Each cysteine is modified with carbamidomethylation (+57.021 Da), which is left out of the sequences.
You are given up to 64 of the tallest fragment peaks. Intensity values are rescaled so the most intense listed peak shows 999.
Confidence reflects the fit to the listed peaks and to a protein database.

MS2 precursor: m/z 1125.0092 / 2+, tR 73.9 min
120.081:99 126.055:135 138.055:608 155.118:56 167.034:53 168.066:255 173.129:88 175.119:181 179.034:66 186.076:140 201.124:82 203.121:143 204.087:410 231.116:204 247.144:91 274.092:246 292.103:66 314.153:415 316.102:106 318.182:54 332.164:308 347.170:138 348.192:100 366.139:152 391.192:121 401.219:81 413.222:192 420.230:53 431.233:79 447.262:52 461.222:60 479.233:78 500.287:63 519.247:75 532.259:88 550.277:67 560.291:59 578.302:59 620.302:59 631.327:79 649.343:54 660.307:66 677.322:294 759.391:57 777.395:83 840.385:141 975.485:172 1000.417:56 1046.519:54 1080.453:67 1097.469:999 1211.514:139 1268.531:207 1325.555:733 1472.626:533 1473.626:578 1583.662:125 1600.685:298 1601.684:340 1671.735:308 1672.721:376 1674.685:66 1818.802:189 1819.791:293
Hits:
- VMTVFAQFGGNPCYGTQSER [0.99]
Monoisotopic mass: 2248.0041 Da; Share of listed intensity explained: 69%; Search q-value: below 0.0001; Protein match: Complement component C7 (c7a, A0A8C4FDD5); Protein's organism: Dicentrarchus labrax; Order not fixed by the main ion series: V1-M2, T16-Q17, S18-E19
Annotated peaks: 120.081 [immonium F], 173.129 [internal-TV-CO], 175.119 [y1], 201.124 [internal-TV], 203.121 [a2], 231.116 [b2], 247.144 [internal-VF], 314.153 [b3-H2O], 318.182 [internal-VFA], 332.164 [b3], 347.170 [internal-FAQ], 348.192 [internal-TVF], 391.192 [y3], 413.222 [b4-H2O], 431.233 [b4], 479.233 [internal-MTVF], 560.291 [b5-H2O], 578.302 [b5], 620.302 [y5], 631.327 [b6-H2O], 649.343 [b6], 677.322 [y6], 759.391 [b7-H2O], 777.395 [b7], 840.385 [y7], 1000.417 [y8], 1080.453 [y9-NH3], 1097.469 [y9], 1211.514 [y10], 1268.531 [y11], 1325.555 [y12], 1472.626 [y13], 1473.626 [y13 13C], 1583.662 [y14-NH3], 1600.685 [y14], 1601.684 [y14 13C], 1671.735 [y15], 1818.802 [y16], 1819.791 [y16 13C]

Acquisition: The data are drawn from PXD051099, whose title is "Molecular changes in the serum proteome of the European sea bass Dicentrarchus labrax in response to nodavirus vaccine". Species: Dicentrarchus labrax. Serum proteins run briefly into SDS-PAGE, excised as a single band, trypsin digested; peptides separated by reverse-phase nanoLC (Vanquish Neo) and analysed label-free on an Orbitrap Exploris 480. Recorded for this sample: material: blood serum. The enzyme used for digestion was trypsin. MS instrument: Orbitrap Exploris 480.